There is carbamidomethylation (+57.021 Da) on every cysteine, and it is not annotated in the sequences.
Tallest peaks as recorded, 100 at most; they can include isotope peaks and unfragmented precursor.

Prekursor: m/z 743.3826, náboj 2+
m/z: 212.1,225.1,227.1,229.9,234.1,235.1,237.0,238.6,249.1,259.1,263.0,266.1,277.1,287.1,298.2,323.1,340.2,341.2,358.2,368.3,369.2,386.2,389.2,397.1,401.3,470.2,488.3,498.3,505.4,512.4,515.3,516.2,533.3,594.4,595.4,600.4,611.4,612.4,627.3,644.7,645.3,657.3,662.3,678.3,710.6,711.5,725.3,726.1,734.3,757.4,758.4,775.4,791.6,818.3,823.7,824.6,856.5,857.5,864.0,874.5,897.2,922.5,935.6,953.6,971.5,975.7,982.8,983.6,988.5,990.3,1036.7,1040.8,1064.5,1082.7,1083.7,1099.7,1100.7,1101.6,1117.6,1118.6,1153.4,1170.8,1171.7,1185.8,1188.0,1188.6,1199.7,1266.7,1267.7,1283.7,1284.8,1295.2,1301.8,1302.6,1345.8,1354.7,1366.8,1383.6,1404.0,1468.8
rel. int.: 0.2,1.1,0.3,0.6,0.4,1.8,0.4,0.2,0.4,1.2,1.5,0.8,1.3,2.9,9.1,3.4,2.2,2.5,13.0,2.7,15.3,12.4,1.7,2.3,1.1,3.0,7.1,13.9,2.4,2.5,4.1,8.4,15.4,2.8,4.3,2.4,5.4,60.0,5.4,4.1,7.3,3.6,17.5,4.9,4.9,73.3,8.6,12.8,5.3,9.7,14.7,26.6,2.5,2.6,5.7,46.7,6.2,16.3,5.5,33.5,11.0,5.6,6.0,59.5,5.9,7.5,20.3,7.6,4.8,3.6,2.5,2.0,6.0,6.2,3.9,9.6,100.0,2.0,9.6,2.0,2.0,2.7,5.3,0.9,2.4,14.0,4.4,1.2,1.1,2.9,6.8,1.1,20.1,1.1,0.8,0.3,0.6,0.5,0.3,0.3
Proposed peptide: GDNVFEIVNEAIR[+10.0083] - 0.99
Modifications: a heavy SILAC label on R13
Monoisotopic mass: 1484.7499 Da
Precursor mass error: +0.5 ppm
Explained intensity: 78%
Bonds covered: 10 of 12
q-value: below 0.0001
Organism: Staphylococcus aureus
Stretches of unproven order: G1-N3
Ion assignments: 287.1 b3 | 298.2 y2 | 358.2 a4 | 369.2 y3 or b4-NH3 | 386.2 b4 | 498.3 y4 | 505.4 a5 | 515.3 b5-H2O | 516.2 b5-NH3 | 533.3 b5 | 594.4 y5-H2O | 595.4 y5-NH3 | 600.4 y10++ | 612.4 y5 | 645.3 b6-NH3 | 662.3 b6 | 711.5 y6 | 757.4 b7-H2O | 758.4 b7-NH3 | 775.4 b7 | 824.6 y7 | 856.5 b8-H2O | 857.5 b8-NH3 | 874.5 b8 | 935.6 y8-H2O | 953.6 y8 | 971.5 b9-NH3 | 988.5 b9 | 1082.7 y9-H2O | 1083.7 y9-H2O iso1 | 1099.7 b10-H2O | 1100.7 y9 | 1101.6 y9 iso1 | 1117.6 b10 | 1118.6 b10 iso1 | 1171.7 b11-NH3 | 1188.6 b11 | 1199.7 y10 | 1283.7 b12-H2O | 1284.8 b12-NH3 | 1301.8 b12 | 1302.6 b12 iso1

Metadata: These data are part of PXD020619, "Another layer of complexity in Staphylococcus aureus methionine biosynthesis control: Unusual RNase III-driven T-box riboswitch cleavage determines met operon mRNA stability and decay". Sample from Staphylococcus aureus subsp. aureus str. Newman. The sample: strain: Newman; material: cells; medium: chemically defined medium without methionine; treatment: methionine addition after methionine deprivation; dose: 10 mM methionine. Proteins were cut into peptides with trypsin. Fragment m/z values are accurate only to about 0.5.